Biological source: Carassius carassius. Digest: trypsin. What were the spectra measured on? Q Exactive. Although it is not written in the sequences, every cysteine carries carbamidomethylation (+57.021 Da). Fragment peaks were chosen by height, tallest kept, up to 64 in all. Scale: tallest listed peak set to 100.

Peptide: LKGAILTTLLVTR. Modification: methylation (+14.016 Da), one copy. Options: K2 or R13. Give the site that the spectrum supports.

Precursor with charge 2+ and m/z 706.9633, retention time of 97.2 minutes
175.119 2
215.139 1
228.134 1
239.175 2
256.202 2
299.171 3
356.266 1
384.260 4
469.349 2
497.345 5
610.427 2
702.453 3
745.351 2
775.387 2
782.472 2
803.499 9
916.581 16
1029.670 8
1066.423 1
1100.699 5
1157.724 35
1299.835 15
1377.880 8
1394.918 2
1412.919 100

y7 at 803.499, y8 at 916.581 and y11 at 1157.724: consistent with K2, not with R13. It is on K2, making the peptide LK(me)GAILTTLLVTR.

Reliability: 0.90
Ions assigned: 175.12 y1, 702.45 y6, 803.50 y7, 916.58 y8, 1029.67 y9, 1100.70 y10, 1157.72 y11, 1299.84 y12, 256.20 b2, 384.26 b4, 497.35 b5, 610.43 b6, 239.18 b2-NH3, 356.27 a4, 469.35 a5, 1412.92 p, 215.14 int(LT)